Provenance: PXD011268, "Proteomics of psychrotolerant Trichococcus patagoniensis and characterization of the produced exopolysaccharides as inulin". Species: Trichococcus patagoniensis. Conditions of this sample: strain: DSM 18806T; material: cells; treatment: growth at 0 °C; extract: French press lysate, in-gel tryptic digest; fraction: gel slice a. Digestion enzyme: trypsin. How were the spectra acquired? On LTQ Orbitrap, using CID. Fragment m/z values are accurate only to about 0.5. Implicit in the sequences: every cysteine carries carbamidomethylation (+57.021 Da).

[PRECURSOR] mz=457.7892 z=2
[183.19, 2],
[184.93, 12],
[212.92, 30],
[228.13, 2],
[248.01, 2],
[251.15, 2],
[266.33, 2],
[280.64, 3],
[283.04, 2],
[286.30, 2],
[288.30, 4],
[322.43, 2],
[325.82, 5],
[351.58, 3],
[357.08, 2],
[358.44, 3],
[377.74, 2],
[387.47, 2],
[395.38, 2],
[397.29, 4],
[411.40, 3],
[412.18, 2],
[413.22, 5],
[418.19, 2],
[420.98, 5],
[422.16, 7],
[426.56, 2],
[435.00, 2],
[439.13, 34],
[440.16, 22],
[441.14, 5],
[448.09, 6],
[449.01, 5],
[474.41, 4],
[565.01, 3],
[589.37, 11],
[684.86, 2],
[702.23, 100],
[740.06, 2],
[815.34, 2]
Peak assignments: y5 (589.37), y6 (702.23), y6++ (351.58), b2 (212.92), a2 (184.93), a4 (413.22)
Call: VLLDSVIR
Confidence in the match: firm, 99%
Runners-up: -
PTMs: none
Calculated monoisotopic mass: 913.5597 Da
Precursor error: +4.6 ppm
Matched intensity: 52%
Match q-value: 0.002
Species: Trichococcus patagoniensis
Neutral mass: 913.564 Da